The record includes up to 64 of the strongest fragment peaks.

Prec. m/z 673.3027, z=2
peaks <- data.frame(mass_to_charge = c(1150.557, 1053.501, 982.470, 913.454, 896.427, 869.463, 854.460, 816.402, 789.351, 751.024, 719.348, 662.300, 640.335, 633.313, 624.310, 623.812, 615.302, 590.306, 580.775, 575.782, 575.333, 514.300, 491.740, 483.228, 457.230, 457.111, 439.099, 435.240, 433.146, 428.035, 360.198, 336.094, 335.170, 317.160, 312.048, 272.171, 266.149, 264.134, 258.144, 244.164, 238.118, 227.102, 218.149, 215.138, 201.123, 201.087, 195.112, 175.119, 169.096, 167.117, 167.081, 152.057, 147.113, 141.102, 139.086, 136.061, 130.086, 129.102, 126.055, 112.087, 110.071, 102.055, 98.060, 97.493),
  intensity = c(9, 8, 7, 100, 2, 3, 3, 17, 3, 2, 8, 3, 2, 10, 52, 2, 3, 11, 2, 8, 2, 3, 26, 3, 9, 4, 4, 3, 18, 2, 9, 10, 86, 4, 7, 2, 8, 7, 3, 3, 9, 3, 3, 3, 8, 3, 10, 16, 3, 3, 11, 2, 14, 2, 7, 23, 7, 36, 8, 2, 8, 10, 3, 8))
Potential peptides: {"PPAS(+79.97)PPEMVGQR": 0.99}
PTMs: phosphorylation on S4
Formula: C54H89N16O20PS
Calculated mass: 1344.5897 Da
Error: +0.8 ppm
Matched intensity: 65%
Observed mass: 1344.591 Da
Assigned peaks: 175.119 = y1, 360.198 = y3, 590.306 = y5, 719.348 = y6, 816.402 = y7, 913.454 = y8, 457.230 = y8++, 195.112 = b2, 266.149 = b3, 433.146 = b4, 896.427 = y8-NH3, 982.470 = y9-H3PO4, 491.740 = y9-H3PO4++, 1150.557 = y11-H3PO4, 575.782 = y11-H3PO4++, 335.170 = b4-H3PO4, 789.351 = b8-H3PO4, 167.117 = a2, 624.310 = prec-H3PO4++, 141.102 = int. PA-CO, 169.096 = int. PA, 227.102 = int. PE, 336.094 = int. PAS(+79.97), 102.055 = imm E, 112.087 = imm R-NH3

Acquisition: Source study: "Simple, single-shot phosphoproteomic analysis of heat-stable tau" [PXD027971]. The study covers Macaca mulatta and Rattus norvegicus. Sample details: material: dorsolateral prefrontal cortex; time: 28.6 years of age; age group: aged; extract: heat-stable fraction, TiO2 phosphopeptide enrichment. Proteolysis was carried out with trypsin. Acquisition instrument: Q Exactive.